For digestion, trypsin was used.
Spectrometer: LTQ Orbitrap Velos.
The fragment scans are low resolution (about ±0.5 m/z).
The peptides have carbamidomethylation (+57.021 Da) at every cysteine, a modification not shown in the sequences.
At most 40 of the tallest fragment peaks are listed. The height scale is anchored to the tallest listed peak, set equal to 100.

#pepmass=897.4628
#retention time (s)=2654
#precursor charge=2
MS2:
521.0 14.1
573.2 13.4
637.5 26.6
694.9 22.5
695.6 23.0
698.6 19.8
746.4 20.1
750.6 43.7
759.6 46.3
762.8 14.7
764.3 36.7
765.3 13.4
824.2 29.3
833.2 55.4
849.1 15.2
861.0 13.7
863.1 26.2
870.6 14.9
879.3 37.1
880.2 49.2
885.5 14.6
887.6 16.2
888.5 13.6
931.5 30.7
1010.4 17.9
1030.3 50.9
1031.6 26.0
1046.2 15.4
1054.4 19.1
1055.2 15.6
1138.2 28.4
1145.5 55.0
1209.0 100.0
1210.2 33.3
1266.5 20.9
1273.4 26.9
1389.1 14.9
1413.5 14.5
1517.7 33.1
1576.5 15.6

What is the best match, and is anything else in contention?
* YIEDKDVFQKFYAK (99%)

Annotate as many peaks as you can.
521.0 = b4 | 573.2 = y9++ | 637.5 = y10++ | 694.9 = y11++ | 746.4 = b6-H2O | 759.6 = y12++ | 764.3 = b6 | 765.3 = b6 isotope | 863.1 = b7 | 931.5 = y7 | 1010.4 = b8 | 1030.3 = y8 | 1138.2 = b9 | 1145.5 = y9 | 1266.5 = b10 | 1273.4 = y10 | 1413.5 = b11 | 1517.7 = y12 | 1576.5 = b12

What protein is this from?
Cullin-1 (CUL1, Q13616), residues 455 to 468.

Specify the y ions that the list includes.
y7, y8, y9, y10, y11 and y12.

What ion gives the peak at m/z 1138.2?
The ion at m/z 1138.2 is b9, corresponding to the first 9 residues (YIEDKDVFQ), charge 1+.

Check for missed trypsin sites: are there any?
n = 2; after K5 and K10.